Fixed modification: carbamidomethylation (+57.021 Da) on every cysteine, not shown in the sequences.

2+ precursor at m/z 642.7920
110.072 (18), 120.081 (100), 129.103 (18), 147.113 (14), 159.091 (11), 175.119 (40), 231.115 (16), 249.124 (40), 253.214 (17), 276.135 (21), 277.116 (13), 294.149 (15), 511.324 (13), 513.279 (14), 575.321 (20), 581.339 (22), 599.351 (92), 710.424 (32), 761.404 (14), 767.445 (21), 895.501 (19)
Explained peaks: 147.113 y1 +K, 294.149 y2 +M(+15.99), 575.321 y5 +PAL, 761.404 y6 +W, 277.116 b2 +FE, 129.103 y1-H2O, 276.135 y2-H2O, 511.324 y5-CH4SO, 249.124 a2, 120.081 imm F, 159.091 imm W
Best match: FESCWPALM(+15.99)K - confident
Precursor error: +1.2 ppm
Intensity explained: 49%
Species: Homo sapiens
Measured neutral mass: 1283.569 Da
Order not fixed by the main ion series: F1-E2, S3-C4, P6-L8

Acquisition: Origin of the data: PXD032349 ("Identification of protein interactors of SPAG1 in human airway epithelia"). Derived from Homo sapiens. The peptides come from proteins digested with trypsin. Instrument used: Q Exactive HF. Fragmentation used: HCD.